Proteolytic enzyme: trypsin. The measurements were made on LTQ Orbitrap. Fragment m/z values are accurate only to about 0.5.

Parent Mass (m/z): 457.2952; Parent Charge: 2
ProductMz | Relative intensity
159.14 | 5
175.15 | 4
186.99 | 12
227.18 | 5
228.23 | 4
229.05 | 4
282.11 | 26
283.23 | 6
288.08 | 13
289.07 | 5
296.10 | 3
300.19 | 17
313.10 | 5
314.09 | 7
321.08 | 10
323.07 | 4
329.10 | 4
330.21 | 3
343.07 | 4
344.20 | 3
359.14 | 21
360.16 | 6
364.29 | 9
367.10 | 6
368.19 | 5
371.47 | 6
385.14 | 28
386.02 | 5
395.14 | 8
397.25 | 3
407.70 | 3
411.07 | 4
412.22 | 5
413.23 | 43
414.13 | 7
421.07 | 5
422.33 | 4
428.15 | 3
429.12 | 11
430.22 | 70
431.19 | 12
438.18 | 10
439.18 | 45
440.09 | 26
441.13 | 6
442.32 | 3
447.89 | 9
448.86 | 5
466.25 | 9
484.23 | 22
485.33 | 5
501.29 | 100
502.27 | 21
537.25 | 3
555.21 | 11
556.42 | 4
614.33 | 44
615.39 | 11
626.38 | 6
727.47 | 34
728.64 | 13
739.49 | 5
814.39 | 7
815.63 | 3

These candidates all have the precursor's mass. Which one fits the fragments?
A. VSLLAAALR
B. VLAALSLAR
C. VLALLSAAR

Result: A, VSLLAAALR.

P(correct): 99%
Ion assignments: 501.29 -> y5, 430.22 -> y4, 614.33 -> y6, 413.23 -> b4, 727.47 -> y7, 282.11 -> b3-18, 484.23 -> b5, 359.14 -> y3, 502.27 -> y5 M+1, 300.19 -> b3, 288.08 -> y2, 728.64 -> y7 M+1, 186.99 -> b2, 431.19 -> y4 M+1, 555.21 -> b6, 615.39 -> y6 M+1, 466.25 -> b5-18, 364.29 -> y7^2, 395.14 -> b4-18, 414.13 -> b4 M+1, 814.39 -> y8, 360.16 -> y3 M+1, 626.38 -> b7, 412.22 -> y4-18, 739.49 -> b8, 159.14 -> a2, 485.33 -> b5 M+1, 175.15 -> y1, 407.70 -> y8^2, 537.25 -> b6-18